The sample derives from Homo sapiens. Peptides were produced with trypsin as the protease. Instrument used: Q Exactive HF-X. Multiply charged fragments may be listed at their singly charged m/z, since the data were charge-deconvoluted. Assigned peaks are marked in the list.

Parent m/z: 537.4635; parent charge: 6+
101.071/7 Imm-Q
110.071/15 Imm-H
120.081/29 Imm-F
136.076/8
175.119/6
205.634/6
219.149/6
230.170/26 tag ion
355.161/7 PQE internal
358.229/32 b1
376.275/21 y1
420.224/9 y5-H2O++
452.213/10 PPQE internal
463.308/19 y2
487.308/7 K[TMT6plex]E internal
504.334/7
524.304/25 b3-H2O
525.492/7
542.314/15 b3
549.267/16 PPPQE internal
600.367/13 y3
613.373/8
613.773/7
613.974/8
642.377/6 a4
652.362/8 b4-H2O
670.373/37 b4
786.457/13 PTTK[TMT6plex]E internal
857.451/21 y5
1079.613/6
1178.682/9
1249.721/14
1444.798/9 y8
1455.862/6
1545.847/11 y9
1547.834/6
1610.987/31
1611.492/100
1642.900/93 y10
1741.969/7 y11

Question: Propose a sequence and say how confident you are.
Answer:
1. [TMT6plex]-QPSQPPPQEIFVPTTK[TMT6plex]EPC[Carbamidomethyl]HSK[TMT6plex] | secure

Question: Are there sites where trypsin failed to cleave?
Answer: The peptide has 1, after K16.

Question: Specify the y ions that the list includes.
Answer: y1, y2, y3, y5, y8, y9, y10 and y11.

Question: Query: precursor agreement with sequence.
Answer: Error +0.2 ppm vs. calculated m/z 537.4634.

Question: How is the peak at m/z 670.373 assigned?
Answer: Identity of m/z 670.373: b4 - the first 4 residues (QPSQ), charge 1+.